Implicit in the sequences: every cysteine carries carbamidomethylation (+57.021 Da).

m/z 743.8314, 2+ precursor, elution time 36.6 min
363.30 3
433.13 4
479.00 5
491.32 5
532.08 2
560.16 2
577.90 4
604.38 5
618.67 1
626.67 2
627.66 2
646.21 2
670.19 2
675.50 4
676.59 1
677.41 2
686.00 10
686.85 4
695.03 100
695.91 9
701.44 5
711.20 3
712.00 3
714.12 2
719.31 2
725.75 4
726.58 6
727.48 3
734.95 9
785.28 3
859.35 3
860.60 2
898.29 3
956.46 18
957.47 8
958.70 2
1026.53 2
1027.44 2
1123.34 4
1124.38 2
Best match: FSES(+79.97)PPSALQTSR - 98%
PTMs: phosphorylation on S4; Chemical formula: C60H96N17O25P; Theoretical neutral mass: 1485.6501 Da; Error: -1.2 ppm; Explained intensity: 70%; Bonds covered: 6 of 12; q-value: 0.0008; Source protein: NKAP-like protein (Nkapl, Q5SZT7); Neutral mass: 1485.648 Da
Explained peaks:
y3: 363.30
y4: 491.32
y5: 604.38
y6: 675.50
y8: 859.35
y9: 956.46
y9++: 479.00
y11-H3PO4++: 577.90
b4-H3PO4: 433.13
b8-H3PO4: 785.28
b9-H3PO4: 898.29
b10-H3PO4: 1026.53
parent-H3PO4++: 695.03
parent-H2O++: 734.95
y6 isotope: 676.59
y9 isotope: 957.47

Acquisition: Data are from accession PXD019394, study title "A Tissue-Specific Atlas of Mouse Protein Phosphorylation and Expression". Sampled organism(s): Mus musculus. Recorded for this sample: run type: fraction series; material: testis; extract: phosphopeptides, SCX-IMAC enrichment; fraction: 4. The protease here was trypsin. Instrument used: LTQ Orbitrap. Fragmentation used: CID. Fragments were measured at unit resolution, so match them within 0.5 m/z.